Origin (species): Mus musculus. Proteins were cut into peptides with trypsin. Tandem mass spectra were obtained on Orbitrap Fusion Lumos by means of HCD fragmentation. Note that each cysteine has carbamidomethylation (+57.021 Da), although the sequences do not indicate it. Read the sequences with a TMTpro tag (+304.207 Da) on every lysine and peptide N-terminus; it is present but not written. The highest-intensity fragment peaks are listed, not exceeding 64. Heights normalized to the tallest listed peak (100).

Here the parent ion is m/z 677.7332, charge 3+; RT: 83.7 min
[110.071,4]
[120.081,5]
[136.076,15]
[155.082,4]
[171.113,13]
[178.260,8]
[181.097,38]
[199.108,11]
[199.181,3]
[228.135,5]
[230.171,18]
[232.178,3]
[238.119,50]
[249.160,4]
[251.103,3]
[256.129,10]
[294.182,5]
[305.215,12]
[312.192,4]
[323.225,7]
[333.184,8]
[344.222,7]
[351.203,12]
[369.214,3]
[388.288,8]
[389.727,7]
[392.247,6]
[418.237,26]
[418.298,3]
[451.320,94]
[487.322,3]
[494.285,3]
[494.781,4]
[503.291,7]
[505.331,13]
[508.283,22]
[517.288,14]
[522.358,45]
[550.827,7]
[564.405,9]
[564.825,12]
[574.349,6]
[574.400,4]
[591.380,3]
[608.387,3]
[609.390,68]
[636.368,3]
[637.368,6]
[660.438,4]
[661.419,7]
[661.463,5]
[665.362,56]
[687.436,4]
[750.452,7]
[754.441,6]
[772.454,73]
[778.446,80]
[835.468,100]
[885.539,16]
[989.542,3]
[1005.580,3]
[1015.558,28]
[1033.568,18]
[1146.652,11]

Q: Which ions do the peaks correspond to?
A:
y1 +K: 451.320
y2 +A: 522.358
y3 +S: 609.390
y4 +Y: 772.454
y5 +I: 885.539
b1 +S: 392.247
b2 +L: 505.331
b3 +C: 665.362
b4 +L: 778.446
b5 +G: 835.468
b7 +PT: 1033.568
b8 +L: 1146.652
y3-H2O: 591.380
y4-H2O: 754.441
b2-H2O: 487.322
b7-H2O: 1015.558
a3: 637.368
a4: 750.452
a7: 1005.580
internal GP: 155.082
internal LG: 171.113
internal PT-H2O: 181.097
internal PT: 199.108
internal GPT-H2O: 238.119
internal YS: 251.103
internal GPT: 256.129
internal PTL-H2O: 294.182
internal PTL: 312.192
internal LGPT: 369.214
Y immonium: 136.076
intact tag: 305.215

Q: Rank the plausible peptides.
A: SLCLGPTLIYSAK [0.99]

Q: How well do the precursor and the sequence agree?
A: Against the calculated m/z of 677.7317, the error is +2.3 ppm.